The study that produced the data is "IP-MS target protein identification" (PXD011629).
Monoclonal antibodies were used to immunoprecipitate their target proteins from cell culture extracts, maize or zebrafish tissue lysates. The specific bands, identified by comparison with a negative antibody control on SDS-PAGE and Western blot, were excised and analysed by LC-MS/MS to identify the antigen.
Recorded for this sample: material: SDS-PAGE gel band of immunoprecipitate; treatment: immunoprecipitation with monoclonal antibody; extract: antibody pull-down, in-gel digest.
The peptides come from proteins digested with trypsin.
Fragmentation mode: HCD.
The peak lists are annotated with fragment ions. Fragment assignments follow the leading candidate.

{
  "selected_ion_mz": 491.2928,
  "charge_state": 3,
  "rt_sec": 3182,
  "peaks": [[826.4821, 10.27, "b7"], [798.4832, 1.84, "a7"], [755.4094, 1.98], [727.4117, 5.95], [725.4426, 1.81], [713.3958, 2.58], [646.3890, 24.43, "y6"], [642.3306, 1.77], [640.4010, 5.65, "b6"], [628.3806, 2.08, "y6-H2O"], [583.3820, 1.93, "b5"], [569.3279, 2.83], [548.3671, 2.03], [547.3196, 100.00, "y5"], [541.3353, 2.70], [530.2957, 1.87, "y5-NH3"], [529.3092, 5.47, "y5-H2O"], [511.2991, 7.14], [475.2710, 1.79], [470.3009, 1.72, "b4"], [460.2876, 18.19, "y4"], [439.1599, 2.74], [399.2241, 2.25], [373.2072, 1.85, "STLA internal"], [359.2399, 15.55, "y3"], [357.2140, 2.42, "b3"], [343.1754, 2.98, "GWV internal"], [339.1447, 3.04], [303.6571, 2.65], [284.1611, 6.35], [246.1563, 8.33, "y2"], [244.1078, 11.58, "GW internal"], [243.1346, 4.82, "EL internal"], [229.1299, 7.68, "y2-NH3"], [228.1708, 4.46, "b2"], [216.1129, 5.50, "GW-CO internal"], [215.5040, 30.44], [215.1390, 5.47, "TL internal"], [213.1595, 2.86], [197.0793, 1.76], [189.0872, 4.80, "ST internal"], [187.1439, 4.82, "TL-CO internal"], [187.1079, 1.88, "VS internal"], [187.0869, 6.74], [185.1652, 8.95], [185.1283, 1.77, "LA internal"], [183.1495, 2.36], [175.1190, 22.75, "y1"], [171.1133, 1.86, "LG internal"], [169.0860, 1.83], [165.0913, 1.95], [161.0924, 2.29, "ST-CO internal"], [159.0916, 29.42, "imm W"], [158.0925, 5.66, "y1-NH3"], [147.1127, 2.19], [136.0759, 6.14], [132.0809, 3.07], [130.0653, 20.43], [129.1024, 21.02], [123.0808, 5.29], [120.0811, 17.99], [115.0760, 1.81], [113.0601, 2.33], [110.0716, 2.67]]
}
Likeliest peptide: VKELLGWVSTLAR [0.99]
Molecular formula: C68H114N18O18 | Calculated mass: 1470.8558 Da | Share of listed intensity explained: 63% | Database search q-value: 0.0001 | Protein match: Microtubule-actin cross-linking factor 1, isoforms 1/2/3/4/5 (MACF1, Q9UPN3) | Position in protein: 1431-1443 | Neutral mass: 1470.857 Da | Order taken from the database: V1-K2